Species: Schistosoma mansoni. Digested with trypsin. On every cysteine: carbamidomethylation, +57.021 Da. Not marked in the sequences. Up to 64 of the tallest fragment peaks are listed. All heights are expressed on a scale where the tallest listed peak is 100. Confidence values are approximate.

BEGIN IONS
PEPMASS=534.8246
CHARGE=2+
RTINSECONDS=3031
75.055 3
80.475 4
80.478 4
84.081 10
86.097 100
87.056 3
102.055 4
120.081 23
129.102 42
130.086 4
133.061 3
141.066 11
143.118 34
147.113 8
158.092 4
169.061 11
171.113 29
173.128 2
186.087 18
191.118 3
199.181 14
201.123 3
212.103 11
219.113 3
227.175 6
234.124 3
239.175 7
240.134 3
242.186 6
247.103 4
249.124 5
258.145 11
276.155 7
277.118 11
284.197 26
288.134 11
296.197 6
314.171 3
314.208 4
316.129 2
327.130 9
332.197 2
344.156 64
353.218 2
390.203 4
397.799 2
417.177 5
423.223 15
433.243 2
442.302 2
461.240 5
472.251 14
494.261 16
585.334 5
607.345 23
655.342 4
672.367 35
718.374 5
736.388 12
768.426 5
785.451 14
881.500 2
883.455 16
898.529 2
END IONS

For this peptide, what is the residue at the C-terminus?
N (asparagine).

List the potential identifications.
GILLSLKPNN
How sure: confident

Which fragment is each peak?
84.081 imm K-NH3
86.097 imm L/I
87.056 imm N
133.061 y1
143.118 a2
171.113 b2
173.128 int. LS-CO
199.181 int. IL-CO
201.123 int. LS
212.103 int. PN
227.175 int. IL
242.186 int. LK
247.103 y2
284.197 b3
296.197 int. LLS-H2O
314.208 int. LLS
327.130 y3-NH3
344.156 y3
442.302 int. LSLK
472.251 y4
585.334 y5
655.342 y6-NH3
672.367 y6
768.426 y7-NH3
785.451 y7
898.529 y8
Apparently also in the isolation window: ANFELAFEK, charge 2, m/z 534.77; its peaks: y1 147.113, b2 186.087, y2 276.155, y3 423.223, y4 494.261, y5 607.345, y6 736.388, y7 883.455